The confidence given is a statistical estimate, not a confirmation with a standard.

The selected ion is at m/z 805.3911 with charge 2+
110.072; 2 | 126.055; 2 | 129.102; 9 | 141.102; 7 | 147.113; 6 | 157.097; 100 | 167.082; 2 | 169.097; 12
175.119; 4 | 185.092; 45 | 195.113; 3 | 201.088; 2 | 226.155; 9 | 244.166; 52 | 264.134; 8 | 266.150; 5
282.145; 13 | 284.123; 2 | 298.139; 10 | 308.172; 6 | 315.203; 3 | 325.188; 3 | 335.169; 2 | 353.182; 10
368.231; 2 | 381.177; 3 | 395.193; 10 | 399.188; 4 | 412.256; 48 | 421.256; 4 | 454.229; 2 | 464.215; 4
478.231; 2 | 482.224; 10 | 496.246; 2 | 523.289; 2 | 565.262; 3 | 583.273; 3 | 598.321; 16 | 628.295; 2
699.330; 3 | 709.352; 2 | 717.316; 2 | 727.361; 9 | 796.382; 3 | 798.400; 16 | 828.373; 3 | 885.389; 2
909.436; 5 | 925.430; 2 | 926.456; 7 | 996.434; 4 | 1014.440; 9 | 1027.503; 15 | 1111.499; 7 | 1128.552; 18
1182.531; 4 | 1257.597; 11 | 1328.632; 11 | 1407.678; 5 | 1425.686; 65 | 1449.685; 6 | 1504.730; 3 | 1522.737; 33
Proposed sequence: SPPAETTQAEGEPAPK, very high, 99%
Modifications: none
Formula: C68H108N18O27
Calculated monoisotopic mass: 1608.7631 Da
Explained intensity: 90%
Measured neutral mass: 1608.768 Da
Order not fixed by the main ion series: G11-E12
Labelled peaks:
ion	m/z
y1-H2O+	129.10
int. PA-CO	141.10
y1+	147.11
a2+	157.10
b2-H2O+	167.08
int. PA	169.10
b2+	185.09
int. PP	195.11
int. AE	201.09
y2-H2O+	226.16
y2+	244.17
b3-H2O+	264.13
int. PPA	266.15
b3+	282.15
int. GEP	284.12
int. PAE	298.14
y3+	315.20
a4+	325.19
b4-H2O+	335.17
b4+	353.18
int. PPAE	395.19
int. PAET	399.19
y4+	412.26
a5+	454.23
b5-H2O+	464.22
b5+	482.22
y5-H2O+	523.29
b6-H2O+	565.26
b6+	583.27
y6+	598.32
int. PAETTQ	628.30
y7-H2O+	709.35
y7+	727.36
precursor-H2O++	796.38
y8+	798.40
y9-NH3+	909.44
y9+	926.46
y10+	1027.50
y11+	1128.55
y12+	1257.60
y13+	1328.63
y14-H2O+	1407.68
y14+	1425.69
y15-H2O+	1504.73
y15+	1522.74

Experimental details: Organisms in this study: Spodoptera frugiperda and Trichoplusia ni. Conditions of this sample: strain: Sf21; material: cells; extract: tryptic peptides, high pH reversed-phase prefractionated; method: MaxQuant Andromeda peak list, HCD FTMS. Digestion enzyme: trypsin. Fragments with a clear isotope pattern were recalculated as singly charged ions.